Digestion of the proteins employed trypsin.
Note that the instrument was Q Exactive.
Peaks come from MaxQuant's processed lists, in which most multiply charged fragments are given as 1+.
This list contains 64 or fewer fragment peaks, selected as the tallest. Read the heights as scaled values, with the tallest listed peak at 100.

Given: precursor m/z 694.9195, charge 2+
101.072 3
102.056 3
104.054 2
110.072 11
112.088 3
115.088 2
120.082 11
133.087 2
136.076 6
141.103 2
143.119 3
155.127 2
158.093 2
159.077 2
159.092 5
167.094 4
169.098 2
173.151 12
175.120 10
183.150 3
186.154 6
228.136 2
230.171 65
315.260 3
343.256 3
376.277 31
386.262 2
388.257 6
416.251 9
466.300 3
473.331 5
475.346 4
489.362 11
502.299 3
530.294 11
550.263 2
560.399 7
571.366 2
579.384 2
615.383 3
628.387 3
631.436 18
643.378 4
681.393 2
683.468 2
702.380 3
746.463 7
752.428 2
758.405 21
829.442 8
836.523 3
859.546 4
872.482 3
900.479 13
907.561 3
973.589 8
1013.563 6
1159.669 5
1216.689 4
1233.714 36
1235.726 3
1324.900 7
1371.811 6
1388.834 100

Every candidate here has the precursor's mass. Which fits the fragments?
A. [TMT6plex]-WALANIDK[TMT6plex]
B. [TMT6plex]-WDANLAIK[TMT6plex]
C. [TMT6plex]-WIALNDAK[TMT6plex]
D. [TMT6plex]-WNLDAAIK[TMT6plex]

Answer: D

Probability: 0.99
Interpreted peaks:
mz,ion
159.092,imm(W)
230.171,tag ion
376.277,y1
388.257,a1
416.251,b1
489.362,y2
502.299,a2
530.294,b2
560.399,y3
615.383,a3
631.436,y4
643.378,b3
746.463,y5
758.405,b4
829.442,b5
859.546,y6
872.482,a6
900.479,b6
973.589,y7
1013.563,b7
1388.834,precursor